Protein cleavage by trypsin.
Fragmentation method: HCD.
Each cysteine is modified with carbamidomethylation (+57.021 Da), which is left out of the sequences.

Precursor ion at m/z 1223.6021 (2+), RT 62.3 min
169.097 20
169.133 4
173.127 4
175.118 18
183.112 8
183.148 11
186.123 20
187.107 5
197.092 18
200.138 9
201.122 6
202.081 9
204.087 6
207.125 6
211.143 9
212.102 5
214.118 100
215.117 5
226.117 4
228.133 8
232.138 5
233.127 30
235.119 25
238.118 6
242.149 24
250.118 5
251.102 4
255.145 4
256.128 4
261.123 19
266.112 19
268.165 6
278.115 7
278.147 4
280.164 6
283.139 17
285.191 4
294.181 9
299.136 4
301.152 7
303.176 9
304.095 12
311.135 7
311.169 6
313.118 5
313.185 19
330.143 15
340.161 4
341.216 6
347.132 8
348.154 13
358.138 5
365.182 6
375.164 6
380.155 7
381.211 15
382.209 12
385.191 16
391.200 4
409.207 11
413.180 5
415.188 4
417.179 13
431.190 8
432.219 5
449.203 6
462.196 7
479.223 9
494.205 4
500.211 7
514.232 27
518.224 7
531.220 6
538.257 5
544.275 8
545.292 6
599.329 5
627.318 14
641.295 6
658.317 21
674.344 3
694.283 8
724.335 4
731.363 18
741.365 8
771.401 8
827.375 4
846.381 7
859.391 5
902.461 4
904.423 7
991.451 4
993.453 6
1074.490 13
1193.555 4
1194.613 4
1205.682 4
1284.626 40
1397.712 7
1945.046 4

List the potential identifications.
1. VNVSNPYSTSIPICE[+14.0157]INYSFK (90%)

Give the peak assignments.
- 294.181: y2 +FK
- 381.211: y3 +S
- 544.275: y4 +Y
- 658.317: y5 +N
- 771.401: y6 +I
- 1074.490: y8 +CE[+14.0157]
- 1284.626: y10 +PI
- 1397.712: y11 +I
- 214.118: b2 +VN
- 313.185: b3 +V
- 641.295: y5-NH3
- 197.092: b2-NH3
- 382.209: b4-H2O
- 186.123: a2
- 285.191: a3
- 283.139: internal-NVS-H2O
- 299.136: internal-SNP
- 301.152: internal-NVS
- 330.143: internal-PYS-H2O
- 348.154: internal-PYS
- 375.164: internal-NPY
- 391.200: internal-INY
- 417.179: internal-ICE[+14.0157]
- 449.203: internal-PYST
- 462.196: internal-SNPY
- 514.232: internal-PICE[+14.0157]
- 531.220: internal-CE[+14.0157]IN
- 627.318: internal-PICE[+14.0157]I